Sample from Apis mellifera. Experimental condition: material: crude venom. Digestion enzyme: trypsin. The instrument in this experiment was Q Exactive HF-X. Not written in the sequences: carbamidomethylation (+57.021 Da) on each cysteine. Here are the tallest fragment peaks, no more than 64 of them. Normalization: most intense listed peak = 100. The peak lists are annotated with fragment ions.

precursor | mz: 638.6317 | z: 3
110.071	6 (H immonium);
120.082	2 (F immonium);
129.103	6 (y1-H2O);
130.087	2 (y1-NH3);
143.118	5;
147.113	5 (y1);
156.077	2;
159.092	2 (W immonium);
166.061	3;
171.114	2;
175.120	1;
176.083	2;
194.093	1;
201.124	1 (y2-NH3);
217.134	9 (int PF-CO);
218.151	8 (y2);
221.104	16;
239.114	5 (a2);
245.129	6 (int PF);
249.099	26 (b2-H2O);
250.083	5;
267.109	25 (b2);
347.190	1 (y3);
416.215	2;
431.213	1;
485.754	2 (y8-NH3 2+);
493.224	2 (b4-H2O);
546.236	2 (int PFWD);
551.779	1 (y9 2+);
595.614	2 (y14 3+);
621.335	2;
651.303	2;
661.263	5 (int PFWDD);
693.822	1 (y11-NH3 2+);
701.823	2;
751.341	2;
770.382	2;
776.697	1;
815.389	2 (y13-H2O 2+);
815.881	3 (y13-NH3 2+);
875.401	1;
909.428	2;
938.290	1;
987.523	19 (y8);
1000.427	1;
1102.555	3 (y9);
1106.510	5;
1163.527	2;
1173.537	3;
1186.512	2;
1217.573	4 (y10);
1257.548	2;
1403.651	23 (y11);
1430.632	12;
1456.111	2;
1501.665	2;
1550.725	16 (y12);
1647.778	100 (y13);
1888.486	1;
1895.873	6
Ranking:
#1 EHPFWDDQRVEQEAK - confident
PTMs: none; Precursor mass error: +1.5 ppm; Backbone bonds with an ion: 10 of 14; Neutral mass: 1912.873 Da